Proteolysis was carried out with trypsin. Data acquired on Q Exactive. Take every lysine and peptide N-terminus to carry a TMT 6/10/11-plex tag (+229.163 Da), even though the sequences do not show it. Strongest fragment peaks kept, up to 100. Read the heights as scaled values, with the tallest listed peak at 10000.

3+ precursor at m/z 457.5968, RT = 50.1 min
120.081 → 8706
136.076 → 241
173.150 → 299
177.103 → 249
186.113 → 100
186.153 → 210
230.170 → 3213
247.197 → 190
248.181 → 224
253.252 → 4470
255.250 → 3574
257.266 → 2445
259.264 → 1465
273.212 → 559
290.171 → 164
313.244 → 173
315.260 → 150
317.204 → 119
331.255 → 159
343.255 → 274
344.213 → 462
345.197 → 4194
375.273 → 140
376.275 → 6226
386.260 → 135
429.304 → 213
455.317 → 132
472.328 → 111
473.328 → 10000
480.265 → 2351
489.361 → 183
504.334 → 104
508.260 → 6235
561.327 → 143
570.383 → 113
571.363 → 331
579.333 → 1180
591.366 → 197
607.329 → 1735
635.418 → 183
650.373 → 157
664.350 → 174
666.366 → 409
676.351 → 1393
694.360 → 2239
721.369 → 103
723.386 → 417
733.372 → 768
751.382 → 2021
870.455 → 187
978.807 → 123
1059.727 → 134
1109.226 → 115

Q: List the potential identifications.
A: DYVSGFPK (confidence 99%)

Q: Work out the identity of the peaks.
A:
473.328 y2
120.081 immonium F
508.260 b2
376.275 y1
345.197 b1
230.170 intact tag
480.265 a2
694.360 b4
751.382 b5
607.329 b3
676.351 b4-18
579.333 a3
733.372 b5-18
723.386 a5
666.366 a4
136.076 immonium Y
455.317 y2-18
317.204 a1

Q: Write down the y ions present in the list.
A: y1 and y2.

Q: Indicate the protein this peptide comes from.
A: Enoyl reductase (ER) domain-containing protein (KIW84_046206, A0A9D4XLA9, Pisum sativum), residues 13 to 20; it is shared, with other genes numbering 1.

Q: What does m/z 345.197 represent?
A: m/z 345.197 is assigned as b1, that is, the first residue (D), charge 1+.